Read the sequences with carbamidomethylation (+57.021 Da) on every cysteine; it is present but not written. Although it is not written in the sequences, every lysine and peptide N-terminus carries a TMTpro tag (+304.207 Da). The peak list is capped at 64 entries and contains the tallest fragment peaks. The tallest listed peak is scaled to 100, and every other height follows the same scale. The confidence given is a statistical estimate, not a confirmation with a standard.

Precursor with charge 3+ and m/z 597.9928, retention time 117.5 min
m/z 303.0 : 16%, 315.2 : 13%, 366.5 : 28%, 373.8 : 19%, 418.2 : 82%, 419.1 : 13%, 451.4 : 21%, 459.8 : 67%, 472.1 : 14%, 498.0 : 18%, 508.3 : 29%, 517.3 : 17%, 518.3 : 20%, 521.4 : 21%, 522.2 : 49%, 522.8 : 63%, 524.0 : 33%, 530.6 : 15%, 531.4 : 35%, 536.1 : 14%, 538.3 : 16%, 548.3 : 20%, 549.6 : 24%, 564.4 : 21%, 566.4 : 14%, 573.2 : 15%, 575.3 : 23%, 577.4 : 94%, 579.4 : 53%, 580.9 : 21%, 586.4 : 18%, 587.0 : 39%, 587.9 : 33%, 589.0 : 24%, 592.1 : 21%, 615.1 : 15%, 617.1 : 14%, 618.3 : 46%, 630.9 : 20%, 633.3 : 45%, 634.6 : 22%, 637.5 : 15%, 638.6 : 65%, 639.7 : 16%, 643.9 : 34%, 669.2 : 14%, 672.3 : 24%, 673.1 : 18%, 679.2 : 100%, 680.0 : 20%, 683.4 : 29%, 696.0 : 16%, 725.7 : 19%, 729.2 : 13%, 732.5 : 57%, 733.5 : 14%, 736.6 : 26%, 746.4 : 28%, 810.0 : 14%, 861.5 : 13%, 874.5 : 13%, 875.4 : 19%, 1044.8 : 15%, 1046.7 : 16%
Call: SLQVWQQTVDQR [0.99]
Cleavages seen: 7 of 11
Species: Homo sapiens
Residues the ladder does not order: S1-Q3, D10-R12
Peak assignments: 679.2 [b(9)-H2O(2+)], 418.2 [y(3)], 638.6 [b(8)(2+)], 732.5 [b(4)], 618.3 [y(5)], 633.3 [b(3)], 746.4 [y(6)], 736.6 [b(10)-H2O(2+)], 592.1 [precursor-H2O(3+)], 373.8 [y(6)(2+)], 517.3 [y(4)], 1046.7 [b(6)], 733.5 [b(4) iso1], 874.5 [y(7)], 419.1 [y(3) iso1]

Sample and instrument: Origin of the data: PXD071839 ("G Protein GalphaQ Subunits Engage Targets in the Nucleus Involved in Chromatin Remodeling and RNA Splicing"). Species: Homo sapiens. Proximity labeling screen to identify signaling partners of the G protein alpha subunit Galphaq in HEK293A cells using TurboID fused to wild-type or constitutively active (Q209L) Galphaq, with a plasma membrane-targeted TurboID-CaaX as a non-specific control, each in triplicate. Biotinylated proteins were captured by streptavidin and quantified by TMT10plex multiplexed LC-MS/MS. Experimental condition: strain: HEK293A; material: cells; extract: streptavidin pulldown of biotinylated proteins; multiplexed conditions: Galphaq(Q209L)-TurboID, Galphaq(wild type)-TurboID, TurboID-CaaX control. The proteins underwent trypsin digestion. Instrument: Orbitrap Fusion, CID. MS2 resolution: low (0.5 m/z tolerance).